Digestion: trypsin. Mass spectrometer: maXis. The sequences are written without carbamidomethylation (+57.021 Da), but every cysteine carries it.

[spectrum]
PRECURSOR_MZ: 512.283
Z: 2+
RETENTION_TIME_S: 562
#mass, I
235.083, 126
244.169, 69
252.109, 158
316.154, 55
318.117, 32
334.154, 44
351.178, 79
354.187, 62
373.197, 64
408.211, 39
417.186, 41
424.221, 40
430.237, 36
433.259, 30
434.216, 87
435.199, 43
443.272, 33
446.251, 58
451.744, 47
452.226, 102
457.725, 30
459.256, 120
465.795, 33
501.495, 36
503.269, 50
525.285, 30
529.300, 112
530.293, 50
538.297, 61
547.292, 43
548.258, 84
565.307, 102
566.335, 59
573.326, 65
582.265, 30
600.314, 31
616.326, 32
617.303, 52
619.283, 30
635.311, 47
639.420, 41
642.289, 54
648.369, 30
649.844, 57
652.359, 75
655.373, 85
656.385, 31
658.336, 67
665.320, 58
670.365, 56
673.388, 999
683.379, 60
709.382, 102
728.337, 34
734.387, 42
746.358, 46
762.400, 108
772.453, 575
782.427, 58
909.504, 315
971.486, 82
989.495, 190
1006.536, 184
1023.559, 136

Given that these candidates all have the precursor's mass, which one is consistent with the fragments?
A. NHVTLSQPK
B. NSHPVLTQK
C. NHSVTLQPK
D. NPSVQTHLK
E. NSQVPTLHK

A, i.e. NHVTLSQPK.

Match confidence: 99%
Fragment matches: 235.083 = b2-NH3, 244.169 = y2, 252.109 = b2, 334.154 = b3-NH3, 351.178 = b3, 434.216 = b4-H2O, 435.199 = b4-NH3, 446.251 = y8-H2O++, 452.226 = b4, 459.256 = y4, 547.292 = b5-H2O, 565.307 = b5, 635.311 = b6-NH3, 655.373 = y6-H2O, 673.388 = y6, 762.400 = b7-H2O, 772.453 = y7, 909.504 = y8, 1023.559 = precursor